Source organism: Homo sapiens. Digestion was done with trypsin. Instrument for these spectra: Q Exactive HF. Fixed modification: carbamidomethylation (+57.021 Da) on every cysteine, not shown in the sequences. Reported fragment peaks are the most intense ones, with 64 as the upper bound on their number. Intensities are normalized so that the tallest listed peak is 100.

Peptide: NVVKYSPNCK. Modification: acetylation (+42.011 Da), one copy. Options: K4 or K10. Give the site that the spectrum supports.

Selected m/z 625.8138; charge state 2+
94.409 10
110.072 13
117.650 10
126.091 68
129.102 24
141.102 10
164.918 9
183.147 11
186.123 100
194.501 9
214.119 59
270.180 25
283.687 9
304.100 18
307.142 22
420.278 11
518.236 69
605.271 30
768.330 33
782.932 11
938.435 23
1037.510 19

Site assignment: K4 (NVVK[+42.0106]YSPNCK). Ion(s) y4 at 518.236, y5 at 605.271 and y6 at 768.330: match for K4, no match for K10.

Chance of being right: 99%
Annotation:
307.142  y2
518.236  y4
605.271  y5
768.330  y6
938.435  y7
1037.510  y8
214.119  b2
129.102  y1-H2O
186.123  a2
270.180  internal-VK[+42.0106]
126.091  immonium K(ac)-NH3